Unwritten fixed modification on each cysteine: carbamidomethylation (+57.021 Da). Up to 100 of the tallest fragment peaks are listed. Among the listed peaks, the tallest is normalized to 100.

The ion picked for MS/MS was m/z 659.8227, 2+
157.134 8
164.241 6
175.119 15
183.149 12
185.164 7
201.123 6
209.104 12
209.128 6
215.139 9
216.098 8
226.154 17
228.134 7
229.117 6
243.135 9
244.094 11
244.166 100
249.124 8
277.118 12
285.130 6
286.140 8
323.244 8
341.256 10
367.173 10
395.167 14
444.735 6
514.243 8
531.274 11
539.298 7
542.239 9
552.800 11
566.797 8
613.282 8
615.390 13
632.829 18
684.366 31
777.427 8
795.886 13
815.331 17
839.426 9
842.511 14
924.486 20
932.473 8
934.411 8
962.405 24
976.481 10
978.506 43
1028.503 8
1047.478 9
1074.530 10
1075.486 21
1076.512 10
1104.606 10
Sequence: GEAHFASDFLPK
Match confidence: near certain
Formula: C61H87N15O18
Share of listed intensity explained: 41%
Organism: Aquifex aeolicus
Precursor neutral mass: 1317.631 Da
Residues the ladder does not order: G1-E2, S7-D8, P11-K12
Assignments: y2-H2O at 226.15; y2 at 244.17; a4 at 367.17; b4 at 395.17; a5 at 514.24; y9 2+ at 531.27; b5 at 542.24; y10 2+ at 566.80; b6 at 613.28; y7 at 777.43; b8 at 815.33; y8 at 924.49; a9 at 934.41; b9 at 962.41; b10 at 1075.49

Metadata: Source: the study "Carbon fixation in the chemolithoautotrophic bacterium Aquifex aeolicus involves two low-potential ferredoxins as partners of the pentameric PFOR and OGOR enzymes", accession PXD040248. The analysed material came from Aquifex aeolicus. The sample: strain: VF5; material: cells; medium: SME mineral medium with thiosulfate under H2/CO2; time: late exponential phase; extract: total protein extract (5% SDS), S-Trap digestion. Protease: trypsin. Data were collected with HCD fragmentation on Q Exactive.